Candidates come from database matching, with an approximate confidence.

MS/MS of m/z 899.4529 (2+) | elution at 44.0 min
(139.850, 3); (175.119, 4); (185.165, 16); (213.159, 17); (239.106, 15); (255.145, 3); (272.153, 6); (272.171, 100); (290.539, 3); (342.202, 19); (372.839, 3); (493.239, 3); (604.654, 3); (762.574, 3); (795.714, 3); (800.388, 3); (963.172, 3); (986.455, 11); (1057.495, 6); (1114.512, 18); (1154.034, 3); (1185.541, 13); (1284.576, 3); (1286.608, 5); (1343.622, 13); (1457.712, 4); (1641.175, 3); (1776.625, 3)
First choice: LVELGTAGAGEVQEGDPR (prob. 0.99)
PTMs: none
Calculated monoisotopic mass: 1796.8905 Da
Precursor error: +0.4 ppm
Matched intensity: 79%
Species: Homo sapiens
Peptide ends: one end was not made by the enzyme
Order taken from the database: L1-V2, G10-E11, V12-D16
Ions assigned: {"272.171": "y2", "342.202": "b3", "1114.512": "y11", "213.159": "b2", "185.165": "a2", "1343.622": "y14", "1185.541": "y12", "986.455": "y9", "1057.495": "y10", "1286.608": "y13", "175.119": "y1", "255.145": "y2-NH3", "800.388": "y7"}

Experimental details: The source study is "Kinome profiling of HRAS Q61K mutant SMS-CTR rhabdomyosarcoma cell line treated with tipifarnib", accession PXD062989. Species: Homo sapiens. Conditions of this sample: strain: SMS-CTR; material: rhabdomyosarcoma cell line; genotype: HRAS Q61K mutant; extract: multiplexed kinase inhibitor bead enrichment. Digest: trypsin. Mass spectrometer Q Exactive HF, fragmentation HCD.